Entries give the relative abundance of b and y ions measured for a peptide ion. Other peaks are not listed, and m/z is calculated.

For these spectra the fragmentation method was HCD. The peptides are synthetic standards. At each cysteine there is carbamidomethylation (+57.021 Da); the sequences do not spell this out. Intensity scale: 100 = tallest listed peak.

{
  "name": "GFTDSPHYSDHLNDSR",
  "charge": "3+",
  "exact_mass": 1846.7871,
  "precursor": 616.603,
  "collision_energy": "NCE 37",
  "mz_array": [175.119, 205.097, 262.151, 306.145, 371.186, 377.178, 421.172, 428.699, 472.215, 491.221, 496.709, 508.204, 553.747, 604.305, 622.276, 670.803, 714.319, 741.364, 771.832, 822.356, 856.391, 905.379, 943.423, 1106.486, 1243.545, 1340.598, 1427.630],
  "intensity_array": [8, 25, 100, 4, 5, 5, 1, 1, 3, 20, 1, 1, 10, 21, 28, 18, 6, 38, 5, 8, 8, 1, 35, 35, 8, 1, 1],
  "ann": ["y1", "b2", "y2", "b3", "y6^2", "y3", "b4", "y7^2", "y8^2", "y4", "b9^2", "b5", "y9^2", "y5", "y10^2", "y11^2", "y12^2", "y6", "y13^2", "y14^2", "y7", "b8", "y8", "y9", "y10", "y11", "y12"]
}

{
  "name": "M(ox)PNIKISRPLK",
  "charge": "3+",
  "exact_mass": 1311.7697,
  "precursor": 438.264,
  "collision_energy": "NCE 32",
  "mz_array": [147.113, 245.095, 260.197, 300.695, 357.237, 359.138, 421.285, 472.222, 477.827, 513.351, 534.848, 583.374, 600.383, 713.467, 841.562, 954.646, 1068.689],
  "intensity_array": [45, 11, 4, 9, 47, 5, 31, 7, 14, 8, 21, 86, 100, 79, 30, 8, 2],
  "ann": ["y1", "b2", "y2", "y5^2", "y6^2", "b3", "y7^2", "b4", "y8^2", "y4", "y9^2", "y10^2", "y5", "y6", "y7", "y8", "y9"]
}

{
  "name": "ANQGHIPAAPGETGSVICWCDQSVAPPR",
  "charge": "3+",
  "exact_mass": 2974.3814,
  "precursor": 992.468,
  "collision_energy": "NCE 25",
  "mz_array": [175.119, 369.224, 440.262, 539.330, 621.310, 622.805, 626.362, 651.315, 694.831, 744.365, 744.840, 754.421, 789.400, 800.908, 860.437, 869.448, 880.923, 973.963, 1029.478, 1058.483, 1094.001, 1143.554, 1175.521, 1215.557, 1304.089, 1375.588, 1487.724, 1488.672, 1600.808],
  "intensity_array": [3, 100, 33, 3, 21, 3, 10, 3, 5, 5, 4, 3, 5, 8, 31, 11, 3, 6, 19, 14, 4, 11, 5, 14, 26, 28, 4, 19, 4],
  "ann": ["y1", "y3", "y4", "y5", "b6", "b13^2", "y6", "b14^2", "b15^2", "b16^2", "y12^2", "y7", "b8", "b17^2", "b9", "y8", "b18^2", "b19^2", "y9", "y19^2", "y20^2", "b12", "b22^2", "y10", "b25^2", "y11", "b16", "y12", "b17"]
}

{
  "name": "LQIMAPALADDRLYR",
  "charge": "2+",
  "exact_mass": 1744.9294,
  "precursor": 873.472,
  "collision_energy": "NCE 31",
  "mz_array": [175.119, 242.150, 338.182, 355.234, 451.266, 486.274, 511.275, 557.312, 595.320, 607.367, 630.838, 696.359, 722.394, 725.401, 752.901, 816.930, 837.421, 838.486, 908.458, 1024.550, 1139.577, 1189.632, 1260.670, 1295.678, 1391.710, 1504.794, 1571.825],
  "intensity_array": [32, 100, 2, 50, 10, 11, 3, 11, 39, 40, 18, 14, 34, 3, 25, 15, 4, 4, 4, 5, 4, 31, 10, 3, 9, 3, 8],
  "ann": ["y1", "b2", "y2", "b3", "y3", "b4", "y8^2", "b5", "y10^2", "y4", "y11^2", "y12^2", "y5", "b7", "y13^2", "y14^2", "y6", "b8", "y7", "b10", "b11", "y10", "y11", "b12", "y12", "y13", "b14"]
}

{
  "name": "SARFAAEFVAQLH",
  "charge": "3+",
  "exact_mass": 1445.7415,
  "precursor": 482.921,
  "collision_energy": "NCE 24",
  "mz_array": [156.077, 269.161, 284.166, 367.185, 397.219, 440.719, 468.257, 533.283, 567.325, 604.320, 714.393, 733.363, 880.431],
  "intensity_array": [24, 15, 17, 11, 14, 25, 100, 8, 38, 23, 23, 68, 54],
  "ann": ["y1", "y2", "y5^2", "b7^2", "y3", "b8^2", "y4", "b5", "y5", "b6", "y6", "b7", "b8"]
}